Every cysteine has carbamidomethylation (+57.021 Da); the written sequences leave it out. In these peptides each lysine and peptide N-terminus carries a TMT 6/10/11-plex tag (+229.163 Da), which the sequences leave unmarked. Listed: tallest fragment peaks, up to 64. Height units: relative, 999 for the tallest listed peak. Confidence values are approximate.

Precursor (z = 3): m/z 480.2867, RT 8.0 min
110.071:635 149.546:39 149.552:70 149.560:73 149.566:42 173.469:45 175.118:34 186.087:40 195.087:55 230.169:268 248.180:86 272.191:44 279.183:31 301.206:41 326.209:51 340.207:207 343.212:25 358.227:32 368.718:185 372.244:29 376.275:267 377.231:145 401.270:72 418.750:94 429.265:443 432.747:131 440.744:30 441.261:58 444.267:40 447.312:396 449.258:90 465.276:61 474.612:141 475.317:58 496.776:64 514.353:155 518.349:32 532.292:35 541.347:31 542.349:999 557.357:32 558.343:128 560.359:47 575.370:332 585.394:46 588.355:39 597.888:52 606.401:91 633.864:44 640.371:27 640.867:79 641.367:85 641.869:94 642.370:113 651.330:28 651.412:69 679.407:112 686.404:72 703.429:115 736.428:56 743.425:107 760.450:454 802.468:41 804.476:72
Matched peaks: 542.349 b4; 110.071 imm H; 760.450 y5; 429.265 b3; 447.312 y2; 575.370 y3; 230.169 tag ion; 376.275 y1; 340.207 b5++; 368.718 b6++; 514.353 a4; 474.612 precursor-NH3+++; 432.747 b7++; 558.343 y3-NH3; 703.429 y4; 679.407 b5; 743.425 y5-NH3; 449.258 y6++; 401.270 a3; 686.404 y4-NH3; 651.412 a5; 496.776 b8++; 736.428 b6; 195.087 int(HG); 301.206 b1; 186.087 int(GQ); 532.292 b9++; 358.227 b2; 557.357 y3-H2O; 440.744 y6-NH3++
Suggested sequence: AGALHGQQAK (0.99)
Modifications: only the fixed ones
Calculated mass: 1437.8458 Da
Precursor mass error: -5.2 ppm
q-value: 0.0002
Source protein: EngB-type G domain-containing protein (CTHT_0043600, G0S8V9)
Position in protein: 189-198
Neutral mass: 1437.838 Da

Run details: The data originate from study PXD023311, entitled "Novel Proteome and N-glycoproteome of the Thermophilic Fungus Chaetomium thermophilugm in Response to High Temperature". Sample: Thermochaetoides thermophila. The sample: strain: CGMCC 3.17990; material: mycelium; medium: CCM medium; time: 3 days growth; temperature: 30, 50 and 55 °C mixed in one TMT set; fraction: 14. Enzymatic digestion was performed using trypsin. Instrument: Q Exactive Plus (fragmentation by HCD).